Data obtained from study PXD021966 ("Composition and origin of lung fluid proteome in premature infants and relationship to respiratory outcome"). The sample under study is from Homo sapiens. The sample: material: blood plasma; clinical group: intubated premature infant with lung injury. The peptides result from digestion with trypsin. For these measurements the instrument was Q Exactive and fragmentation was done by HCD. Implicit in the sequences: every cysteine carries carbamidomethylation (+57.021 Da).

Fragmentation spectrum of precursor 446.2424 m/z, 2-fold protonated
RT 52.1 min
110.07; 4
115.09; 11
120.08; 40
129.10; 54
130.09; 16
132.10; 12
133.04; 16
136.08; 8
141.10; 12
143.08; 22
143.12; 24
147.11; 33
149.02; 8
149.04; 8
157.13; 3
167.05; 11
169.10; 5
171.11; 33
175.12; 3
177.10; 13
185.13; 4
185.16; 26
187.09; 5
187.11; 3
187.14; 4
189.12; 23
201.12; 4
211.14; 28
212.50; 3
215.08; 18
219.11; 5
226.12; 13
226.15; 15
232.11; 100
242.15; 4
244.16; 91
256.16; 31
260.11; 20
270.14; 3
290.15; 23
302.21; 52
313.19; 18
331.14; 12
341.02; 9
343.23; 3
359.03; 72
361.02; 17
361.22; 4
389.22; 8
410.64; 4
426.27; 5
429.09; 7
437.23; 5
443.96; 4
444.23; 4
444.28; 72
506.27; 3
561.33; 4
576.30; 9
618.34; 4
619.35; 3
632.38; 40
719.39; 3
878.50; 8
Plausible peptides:
1) CVAFAVPK: near certain, 98%
Modifications: only the fixed ones
Formula: C41H66N10O10S
Theoretical neutral mass: 890.4684 Da
Precursor error: +2.1 ppm
Matched intensity: 42%
Backbone bonds with an ion: 5 of 7
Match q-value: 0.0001
From protein: Alpha-2-macroglobulin (A2M, P01023)
Protein positions: 86-93
Organism: Homo sapiens
Neutral mass: 890.470 Da
Residues the ladder does not order: C1-V2, F4-A5
Marked peaks: 232.11 = a2; 244.16 = y2; 129.10 = y1-H2O; 632.38 = y6; 120.08 = immonium F; 147.11 = y1; 290.15 = internal-AFA; 260.11 = b2; 133.04 = a1; 130.09 = y1-NH3; 226.15 = y2-H2O; 331.14 = b3; 389.22 = internal-VAFA; 437.23 = precursor-H2O 2+; 561.33 = y5; 343.23 = y3